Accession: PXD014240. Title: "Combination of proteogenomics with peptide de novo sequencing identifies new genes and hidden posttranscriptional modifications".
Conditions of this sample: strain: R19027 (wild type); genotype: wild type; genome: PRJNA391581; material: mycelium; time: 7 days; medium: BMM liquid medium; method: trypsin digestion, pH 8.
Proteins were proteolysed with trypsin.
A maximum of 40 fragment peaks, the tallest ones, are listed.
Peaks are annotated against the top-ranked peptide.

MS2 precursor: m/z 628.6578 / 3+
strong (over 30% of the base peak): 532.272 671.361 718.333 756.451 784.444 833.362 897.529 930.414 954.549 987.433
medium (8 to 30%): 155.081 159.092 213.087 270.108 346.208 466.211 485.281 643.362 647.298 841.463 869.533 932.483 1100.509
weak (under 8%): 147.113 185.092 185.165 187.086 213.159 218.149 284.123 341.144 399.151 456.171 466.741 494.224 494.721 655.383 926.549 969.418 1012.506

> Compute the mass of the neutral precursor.
1882.952 Da, calculated as (m/z − 1.00728) × 3.

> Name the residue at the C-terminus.
Lysine, symbol K.

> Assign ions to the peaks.
- y1, 147.113
- y2, 218.149
- y4, 346.208
- y6, 532.272
- y7, 647.298
- y8, 718.333
- y9, 833.362
- y10, 930.414
- y11, 987.433
- y11 2+, 494.224
- y12, 1100.509
- b5, 485.281
- b6, 671.361
- b7, 784.444
- b8, 897.529
- b9, 954.549
- y11-H2O, 969.418
- a6, 643.362
- a7, 756.451
- a8, 869.533
- a9, 926.549
- int GP, 155.081
- int PD-CO, 185.092
- int PD, 213.087
- int GPD, 270.108
- int PDA, 284.123
- int GPDA, 341.144
- int PDAD, 399.151
- int PDADG, 456.171
- imm(W), 159.092

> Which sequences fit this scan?
  VRGTAWLLGPDADGEGAAK	0.99